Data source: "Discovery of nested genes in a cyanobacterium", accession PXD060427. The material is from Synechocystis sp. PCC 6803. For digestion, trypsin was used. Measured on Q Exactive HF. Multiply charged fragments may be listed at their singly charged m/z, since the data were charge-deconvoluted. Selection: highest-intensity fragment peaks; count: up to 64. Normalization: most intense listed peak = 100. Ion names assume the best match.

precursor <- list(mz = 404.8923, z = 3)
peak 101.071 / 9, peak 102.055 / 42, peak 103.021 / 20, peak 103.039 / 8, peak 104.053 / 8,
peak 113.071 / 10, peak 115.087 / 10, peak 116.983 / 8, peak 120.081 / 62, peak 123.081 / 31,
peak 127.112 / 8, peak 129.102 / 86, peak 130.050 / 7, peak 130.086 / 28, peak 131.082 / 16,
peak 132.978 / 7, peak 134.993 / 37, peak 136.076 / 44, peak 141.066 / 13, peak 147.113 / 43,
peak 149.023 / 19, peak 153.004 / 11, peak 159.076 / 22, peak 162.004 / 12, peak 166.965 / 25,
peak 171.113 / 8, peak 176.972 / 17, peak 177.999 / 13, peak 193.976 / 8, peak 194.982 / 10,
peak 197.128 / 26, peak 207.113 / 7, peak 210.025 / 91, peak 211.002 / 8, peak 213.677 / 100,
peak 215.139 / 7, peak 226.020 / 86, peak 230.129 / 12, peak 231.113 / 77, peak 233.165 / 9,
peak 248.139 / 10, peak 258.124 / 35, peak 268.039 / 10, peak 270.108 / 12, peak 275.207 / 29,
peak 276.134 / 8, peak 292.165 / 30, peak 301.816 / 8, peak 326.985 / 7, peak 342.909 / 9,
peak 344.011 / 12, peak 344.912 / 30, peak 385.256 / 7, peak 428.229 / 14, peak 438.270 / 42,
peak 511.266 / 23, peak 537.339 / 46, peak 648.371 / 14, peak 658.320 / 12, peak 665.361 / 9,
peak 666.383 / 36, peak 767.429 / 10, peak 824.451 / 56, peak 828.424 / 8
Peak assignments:
- 147.113: y1+ +K
- 275.207: y2+ +K
- 438.270: y3+ +Y
- 537.339: y4+ +V
- 666.383: y5+ +E
- 767.429: y6+ +T
- 824.451: y7+ +G
- 276.134: b2+ +QF
- 129.102: y1-H2O+
- 130.086: y1-NH3+
- 648.371: y5-H2O+
- 258.124: b2-H2O+
- 428.229: b4-H2O+
- 658.320: b6-H2O+
- 101.071: a1+
- 248.139: a2+
- 102.055: immonium E
- 120.081: immonium F
- 136.076: immonium Y
Candidate: QFIGTEVYKK
Chance of being right: 99%
Mods: none
Chemical formula: C57H89N13O16
Calculated mass: 1211.6550 Da
Mass error: +0.0 ppm
Explained intensity: 41%
Bond coverage: 8 of 9
Species: Synechocystis sp.
Neutral mass: 1211.655 Da
Order taken from the database: Q1-F2